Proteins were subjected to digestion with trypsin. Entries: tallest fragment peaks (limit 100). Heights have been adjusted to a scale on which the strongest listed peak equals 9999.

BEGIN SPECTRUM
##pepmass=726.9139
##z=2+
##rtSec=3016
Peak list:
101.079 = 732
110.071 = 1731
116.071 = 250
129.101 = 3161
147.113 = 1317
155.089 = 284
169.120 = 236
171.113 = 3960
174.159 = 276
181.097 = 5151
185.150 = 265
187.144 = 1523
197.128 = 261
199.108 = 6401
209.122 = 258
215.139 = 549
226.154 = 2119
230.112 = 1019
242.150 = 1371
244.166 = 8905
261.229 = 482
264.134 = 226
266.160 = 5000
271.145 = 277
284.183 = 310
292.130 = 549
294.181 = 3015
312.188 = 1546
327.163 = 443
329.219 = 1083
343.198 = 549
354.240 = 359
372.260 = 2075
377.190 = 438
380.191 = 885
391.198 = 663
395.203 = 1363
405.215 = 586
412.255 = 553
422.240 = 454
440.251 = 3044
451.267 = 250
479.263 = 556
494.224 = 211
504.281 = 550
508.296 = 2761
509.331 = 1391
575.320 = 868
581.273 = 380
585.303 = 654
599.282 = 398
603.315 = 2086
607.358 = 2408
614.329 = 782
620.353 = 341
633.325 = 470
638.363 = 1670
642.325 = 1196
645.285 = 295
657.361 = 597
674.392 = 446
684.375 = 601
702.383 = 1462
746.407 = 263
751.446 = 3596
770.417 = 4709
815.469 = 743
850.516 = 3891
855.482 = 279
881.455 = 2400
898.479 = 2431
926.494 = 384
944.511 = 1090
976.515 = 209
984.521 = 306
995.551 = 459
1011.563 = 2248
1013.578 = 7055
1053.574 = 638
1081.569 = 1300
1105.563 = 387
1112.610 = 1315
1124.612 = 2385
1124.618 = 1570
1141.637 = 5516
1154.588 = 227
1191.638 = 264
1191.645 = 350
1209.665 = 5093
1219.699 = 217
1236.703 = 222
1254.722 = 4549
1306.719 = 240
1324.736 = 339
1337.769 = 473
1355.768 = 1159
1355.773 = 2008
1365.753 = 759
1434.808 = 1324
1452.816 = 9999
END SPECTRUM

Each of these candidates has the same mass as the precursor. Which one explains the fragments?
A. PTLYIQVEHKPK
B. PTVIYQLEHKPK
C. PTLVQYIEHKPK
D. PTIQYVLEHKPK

Option: D; peptide: PTIQYVLEHKPK.

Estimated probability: 99%
Peaks accounted for:
imm(H): 110.071
y1-H2O: 129.101
y1: 147.113
a2: 171.113
b2-H2O: 181.097
internal-TI-CO: 187.144
internal-TI-H2O: 197.128
b2: 199.108
internal-TI: 215.139
y2-H2O: 226.154
internal-IQ: 242.150
y2: 244.166
internal-QY-CO: 264.134
internal-HK: 266.160
internal-QY: 292.130
b3-H2O: 294.181
internal-TIQ: 343.198
y3: 372.260
internal-LEH: 380.191
internal-QYV: 391.198
internal-EHK: 395.203
internal-IQY: 405.215
a4: 412.255
b4-H2O: 422.240
b4: 440.251
internal-VLEH: 479.263
internal-IQYV: 504.281
a5: 575.320
b5-H2O: 585.303
b5: 603.315
y5-H2O: 620.353
y5: 638.363
a6: 674.392
b6-H2O: 684.375
b6: 702.383
y6: 751.446
b7: 815.469
y7: 850.516
b8-H2O: 926.494
b8: 944.511
y8: 1013.578
a9: 1053.574
b9: 1081.569
y9-NH3: 1124.612
y9: 1141.637
b10-H2O: 1191.645
b10: 1209.665
y10-H2O: 1236.703
y10: 1254.722
b11: 1306.719
y11-H2O: 1337.769
y11: 1355.768
parent: 1452.816